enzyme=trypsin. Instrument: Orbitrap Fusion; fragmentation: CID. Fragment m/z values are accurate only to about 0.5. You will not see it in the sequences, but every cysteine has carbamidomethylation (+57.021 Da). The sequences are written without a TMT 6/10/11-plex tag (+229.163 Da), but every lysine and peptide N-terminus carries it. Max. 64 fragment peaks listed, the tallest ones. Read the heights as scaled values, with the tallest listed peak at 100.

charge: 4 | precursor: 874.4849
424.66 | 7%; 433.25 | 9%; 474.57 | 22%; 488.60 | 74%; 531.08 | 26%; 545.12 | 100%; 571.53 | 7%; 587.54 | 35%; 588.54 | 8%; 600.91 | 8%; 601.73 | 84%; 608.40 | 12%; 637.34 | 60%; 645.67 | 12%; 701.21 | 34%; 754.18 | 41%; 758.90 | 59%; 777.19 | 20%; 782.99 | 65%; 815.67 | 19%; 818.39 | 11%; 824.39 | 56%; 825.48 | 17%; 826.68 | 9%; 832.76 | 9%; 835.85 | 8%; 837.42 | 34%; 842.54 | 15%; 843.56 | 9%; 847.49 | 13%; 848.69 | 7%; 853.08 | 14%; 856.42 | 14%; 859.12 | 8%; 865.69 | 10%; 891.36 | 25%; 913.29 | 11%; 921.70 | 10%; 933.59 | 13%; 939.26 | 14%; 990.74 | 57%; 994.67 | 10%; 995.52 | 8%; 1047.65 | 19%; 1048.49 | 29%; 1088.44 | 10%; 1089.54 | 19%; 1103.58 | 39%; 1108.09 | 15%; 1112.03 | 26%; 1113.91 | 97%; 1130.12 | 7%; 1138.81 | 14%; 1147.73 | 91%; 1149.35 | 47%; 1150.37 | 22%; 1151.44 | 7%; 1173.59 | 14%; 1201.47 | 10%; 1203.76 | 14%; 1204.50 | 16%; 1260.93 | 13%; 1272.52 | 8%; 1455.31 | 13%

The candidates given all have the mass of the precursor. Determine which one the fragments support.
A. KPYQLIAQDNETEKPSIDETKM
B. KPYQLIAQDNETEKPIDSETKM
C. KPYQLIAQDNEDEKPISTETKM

Which one? B, KPYQLIAQDNETEKPIDSETKM.

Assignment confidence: 99%
Annotation:
608.40: y3 +TKM
824.39: y5 +SE
939.26: y6 +D
1149.35: y8 +PI
754.18: y9++ +K
818.39: y10++ +E
933.59: y12++ +ET
990.74: y13++ +N
1048.49: y14++ +D
1112.03: y15++ +Q
1147.73: y16++ +A
1204.50: y17++ +I
1260.93: y18++ +L
587.54: b1 +K
847.49: b3 +PY
424.66: b3++
488.60: b4++ +Q
545.12: b5++ +L
601.73: b6++ +I
637.34: b7++ +A
701.21: b8++ +Q
758.90: b9++ +D
815.67: b10++ +N
1173.59: b14++
782.99: b14+++
853.08: b16+++ +PI
891.36: b17+++ +D
921.70: b12-H2O++
588.54: b1 isotope
825.48: y5 isotope
848.69: b3 isotope
1150.37: y8 isotope